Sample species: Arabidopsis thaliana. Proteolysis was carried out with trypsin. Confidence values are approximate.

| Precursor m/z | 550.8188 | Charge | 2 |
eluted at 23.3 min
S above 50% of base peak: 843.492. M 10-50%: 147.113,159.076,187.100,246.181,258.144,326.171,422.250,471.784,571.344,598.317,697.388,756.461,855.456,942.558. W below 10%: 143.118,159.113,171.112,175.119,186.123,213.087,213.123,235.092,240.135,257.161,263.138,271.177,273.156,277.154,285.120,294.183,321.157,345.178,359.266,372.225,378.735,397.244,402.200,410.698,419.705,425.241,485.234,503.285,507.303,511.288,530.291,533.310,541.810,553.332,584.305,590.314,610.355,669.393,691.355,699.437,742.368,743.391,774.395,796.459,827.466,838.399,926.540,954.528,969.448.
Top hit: SAVSGKPDIVK
Match probability: 99%
Lower-ranked matches: none
Elemental formula: C48H85N13O16 | Error: -0.6 ppm | Bond coverage: 9 of 10 | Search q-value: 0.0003 | Observed mass: 1099.623 Da | Residues whose order the peaks leave open: P7-D8
Peak assignments:
y8	843.492
y5	571.344
y9++	471.784
y8++	422.250
b2	159.076
y7	756.461
y9	942.558
y1	147.113
b9	855.456
b3	258.144
int. PDI	326.171
y2	246.181
y10++	507.303
int. PDIV	425.241
b8	742.368
int. SGK	273.156
y3	359.266
b10	954.528
y6	699.437
int. GK	186.123
b4	345.178
int. PD	213.087
int. VSGK	372.225
y7++	378.735
int. AV-CO	143.118
a9	827.466
parent-H2O++	541.810
y5-H2O	553.332
int. AV	171.112
b6	530.291
b3-H2O	240.135
b5	402.200